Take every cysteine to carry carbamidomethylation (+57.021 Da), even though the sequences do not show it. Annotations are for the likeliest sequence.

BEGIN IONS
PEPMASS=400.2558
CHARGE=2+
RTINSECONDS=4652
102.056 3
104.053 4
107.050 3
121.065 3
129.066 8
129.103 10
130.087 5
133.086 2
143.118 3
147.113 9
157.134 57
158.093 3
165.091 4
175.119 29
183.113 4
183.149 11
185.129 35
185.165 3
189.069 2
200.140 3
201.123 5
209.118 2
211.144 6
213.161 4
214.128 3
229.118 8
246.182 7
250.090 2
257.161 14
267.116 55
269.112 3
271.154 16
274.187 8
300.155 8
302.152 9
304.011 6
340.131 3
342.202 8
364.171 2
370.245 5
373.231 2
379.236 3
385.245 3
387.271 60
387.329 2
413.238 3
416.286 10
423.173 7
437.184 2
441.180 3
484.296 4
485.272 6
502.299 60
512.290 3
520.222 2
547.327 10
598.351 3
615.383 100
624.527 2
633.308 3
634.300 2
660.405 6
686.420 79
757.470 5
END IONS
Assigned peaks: y(1) 175.12; y(2) 274.19; y(3) 387.27; y(4) 502.30; y(5) 615.38; y(6) 686.42; b(2) 185.13; b(4) 413.24; y(1)-NH3 158.09; y(2)-NH3 257.16; y(3)-NH3 370.25; y(4)-NH3 485.27; y(5)-NH3 598.35; a(2) 157.13; a(4) 385.25; int IV-CO 185.17; int LD-CO 201.12; int IV 213.16; int LD 229.12; int ALD 300.16; int LDI 342.20
Possible identities: {"LALDIVR": "99%"}
Chemical formula: C36H66N10O10 | Calculated monoisotopic mass: 798.4963 Da | Mass error: +0.9 ppm | Intensity explained: 66% | Bonds covered: 6 of 6

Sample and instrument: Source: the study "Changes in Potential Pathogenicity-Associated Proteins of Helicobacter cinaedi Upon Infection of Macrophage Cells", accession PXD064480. The sample originates from Helicobacter cinaedi CCUG 18818 = ATCC BAA-847. Bacterial cells lysed in SDS/urea, reduced with DTT, alkylated with iodoacetamide, trypsin digested, StageTip desalted; nanoLC on 50 cm C18 column, Q Exactive HF-X DDA top-15 HCD; Mascot and X! Tandem search. Experimental condition: strain: ATCC BAA-847. Enzymatic digestion was performed using trypsin.